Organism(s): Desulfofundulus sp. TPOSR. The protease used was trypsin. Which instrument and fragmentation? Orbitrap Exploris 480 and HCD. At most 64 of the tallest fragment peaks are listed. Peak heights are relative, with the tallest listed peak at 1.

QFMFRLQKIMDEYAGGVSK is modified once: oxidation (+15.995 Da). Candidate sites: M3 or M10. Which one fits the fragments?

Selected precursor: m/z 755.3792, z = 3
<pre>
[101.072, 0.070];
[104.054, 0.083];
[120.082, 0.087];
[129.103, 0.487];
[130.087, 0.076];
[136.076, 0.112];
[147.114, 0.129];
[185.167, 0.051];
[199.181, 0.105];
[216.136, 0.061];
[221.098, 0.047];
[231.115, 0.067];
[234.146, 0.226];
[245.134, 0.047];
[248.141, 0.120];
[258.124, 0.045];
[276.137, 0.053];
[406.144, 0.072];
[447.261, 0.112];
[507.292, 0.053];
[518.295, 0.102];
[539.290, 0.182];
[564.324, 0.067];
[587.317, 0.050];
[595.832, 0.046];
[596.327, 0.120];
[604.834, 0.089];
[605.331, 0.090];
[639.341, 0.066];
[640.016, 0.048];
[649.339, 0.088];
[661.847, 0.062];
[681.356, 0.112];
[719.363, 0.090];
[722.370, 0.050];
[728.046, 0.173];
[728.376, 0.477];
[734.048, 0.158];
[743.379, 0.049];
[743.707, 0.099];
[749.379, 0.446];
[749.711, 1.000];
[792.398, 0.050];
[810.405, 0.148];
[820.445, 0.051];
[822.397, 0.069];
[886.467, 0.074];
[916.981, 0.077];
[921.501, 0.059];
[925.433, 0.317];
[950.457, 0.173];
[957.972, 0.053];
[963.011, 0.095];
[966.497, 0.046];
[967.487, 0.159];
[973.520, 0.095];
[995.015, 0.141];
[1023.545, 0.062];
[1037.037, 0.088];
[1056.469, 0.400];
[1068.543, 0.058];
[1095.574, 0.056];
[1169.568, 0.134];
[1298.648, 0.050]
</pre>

The observation of b7 at 967.487, y10 at 1056.469 and y11 at 1169.568 is consistent with M3 and inconsistent with M10. The modification is placed on M3, which gives QFM[+15.9949]FRLQKIMDEYAGGVSK.

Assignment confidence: very high
Fragment matches: a1 = 101.072 | imm. M = 104.054 | imm. F = 120.082 | y1-H2O = 129.103 | y1-NH3 = 130.087 | imm. Y = 136.076 | y1 = 147.114 | y2-H2O = 216.136 | y2 = 234.146 | int IM = 245.134 | a2 = 248.141 | b2-H2O = 258.124 | b2 = 276.137 | b3-NH3 = 406.144 | y5 = 447.261 | y6 = 518.295 | b8-H2O++ = 539.290 | b9-H2O++ = 595.832 | b9-NH3++ = 596.327 | b9++ = 604.834 | b9++ iso1 = 605.331 | y12++ = 649.339 | b10-NH3++ = 661.847 | y7 = 681.356 | b11-NH3++ = 719.363 | p-CH4SO+++ = 734.048 | p-H2O+++ = 749.379 | p-NH3+++ = 749.711 | b12++ = 792.398 | y8 = 810.405 | b6-NH3 = 822.397 | y16++ = 921.501 | y9 = 925.433 | b7-NH3 = 950.457 | b16-NH3++ = 957.972 | y17-CH4SO++ = 963.011 | b7 = 967.487 | y17++ = 995.015 | y10 = 1056.469 | y18++ = 1068.543 | b8 = 1095.574 | y11 = 1169.568